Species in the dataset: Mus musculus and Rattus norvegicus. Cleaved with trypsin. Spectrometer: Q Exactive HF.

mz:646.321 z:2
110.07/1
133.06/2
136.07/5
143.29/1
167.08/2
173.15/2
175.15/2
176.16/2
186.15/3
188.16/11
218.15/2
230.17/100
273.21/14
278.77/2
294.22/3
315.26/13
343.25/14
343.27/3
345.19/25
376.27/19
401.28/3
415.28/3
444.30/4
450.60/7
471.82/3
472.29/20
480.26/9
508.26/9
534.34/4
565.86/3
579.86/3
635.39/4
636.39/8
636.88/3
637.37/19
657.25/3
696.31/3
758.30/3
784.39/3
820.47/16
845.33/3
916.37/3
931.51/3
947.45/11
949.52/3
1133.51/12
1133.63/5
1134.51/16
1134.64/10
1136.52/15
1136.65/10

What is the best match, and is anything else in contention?
[TMT6plex]-DYC[Methylthio]TSAK[TMT6plex], probability 0.99

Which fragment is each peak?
{"imm(Y)": 136.07, "intact tag": 230.17, "b1": 345.19, "y1": 376.27, "a2": 480.26, "b2": 508.26, "y3": 534.34, "y4": 635.39, "b3": 657.25, "b4": 758.30, "y5": 784.39, "b5": 845.33, "b6": 916.37, "y6": 947.45}

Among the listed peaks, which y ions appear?
y1, y3, y4, y5 and y6.

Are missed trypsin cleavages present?
Missed cleavages: none.

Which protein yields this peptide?
COP9 signalosome complex subunit 1 (Gps1, Q99LD4, Mus musculus), residues 170 to 176; the same sequence is also encoded elsewhere (other genes: 1).